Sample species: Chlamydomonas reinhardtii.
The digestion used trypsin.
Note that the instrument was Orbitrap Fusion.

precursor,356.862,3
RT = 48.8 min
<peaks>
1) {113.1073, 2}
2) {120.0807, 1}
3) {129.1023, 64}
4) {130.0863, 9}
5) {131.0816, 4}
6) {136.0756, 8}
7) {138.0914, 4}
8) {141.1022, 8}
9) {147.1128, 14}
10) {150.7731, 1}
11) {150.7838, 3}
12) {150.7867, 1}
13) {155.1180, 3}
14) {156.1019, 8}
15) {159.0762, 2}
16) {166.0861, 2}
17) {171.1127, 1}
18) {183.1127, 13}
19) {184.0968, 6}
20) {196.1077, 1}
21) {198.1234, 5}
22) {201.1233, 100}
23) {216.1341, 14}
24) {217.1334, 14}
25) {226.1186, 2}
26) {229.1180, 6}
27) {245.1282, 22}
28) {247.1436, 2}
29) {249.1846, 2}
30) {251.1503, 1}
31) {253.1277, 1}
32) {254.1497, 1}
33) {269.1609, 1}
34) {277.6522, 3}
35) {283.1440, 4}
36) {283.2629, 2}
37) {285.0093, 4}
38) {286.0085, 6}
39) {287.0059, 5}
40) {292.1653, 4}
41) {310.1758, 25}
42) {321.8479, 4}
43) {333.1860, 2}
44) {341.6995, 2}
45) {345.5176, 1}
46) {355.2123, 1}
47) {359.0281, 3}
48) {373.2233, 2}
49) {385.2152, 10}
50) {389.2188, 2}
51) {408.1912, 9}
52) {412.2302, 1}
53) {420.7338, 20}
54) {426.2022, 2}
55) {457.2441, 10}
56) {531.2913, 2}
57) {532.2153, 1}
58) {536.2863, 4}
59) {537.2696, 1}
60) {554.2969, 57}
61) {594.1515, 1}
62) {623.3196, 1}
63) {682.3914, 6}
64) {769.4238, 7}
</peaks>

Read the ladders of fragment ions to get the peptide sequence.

The precursor m/z of 356.862 at charge 3+ translates to a neutral mass of 1067.564 Da.

y series read C-terminus first; origin at water plus a proton (19.018):
y1 147.1128: +128.0950 = K
y2 310.1758: +163.0630 = Y
y3 457.2441: +147.0683 = F
y4 554.2969: +97.0528 = P
y5 682.3914: +128.0945 = K
y6 769.4238: +87.0324 = S
From the final y ion to the whole peptide (MH+): 299.15 = a mass that would fit L/I + W

That gives [299.15 Da]SKPFYK; these steps do not settle the rest.

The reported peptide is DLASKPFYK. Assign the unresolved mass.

DLA weighs 299.148, for the gap of 299.15.
Whole peptide: calculated 1067.565 Da, measured 1067.564.

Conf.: high, 99%
Explained peaks: 147.1128 = y1; 310.1758 = y2; 457.2441 = y3; 554.2969 = y4; 277.6522 = y4++; 682.3914 = y5; 341.6995 = y5++; 769.4238 = y6; 385.2152 = y6++; 420.7338 = y7++; 229.1180 = b2; 129.1023 = y1-H2O; 130.0863 = y1-NH3; 292.1653 = y2-H2O; 536.2863 = y4-H2O; 537.2696 = y4-NH3; 333.1860 = y5-NH3++; 201.1233 = a2; 131.0816 = internal AS-CO; 159.0762 = internal AS; 198.1234 = internal SK-H2O; 216.1341 = internal SK; 217.1334 = internal PF-CO; 245.1282 = internal PF; 373.2233 = internal KPF; 408.1912 = internal PFY; 120.0807 = imm F; 136.0756 = imm Y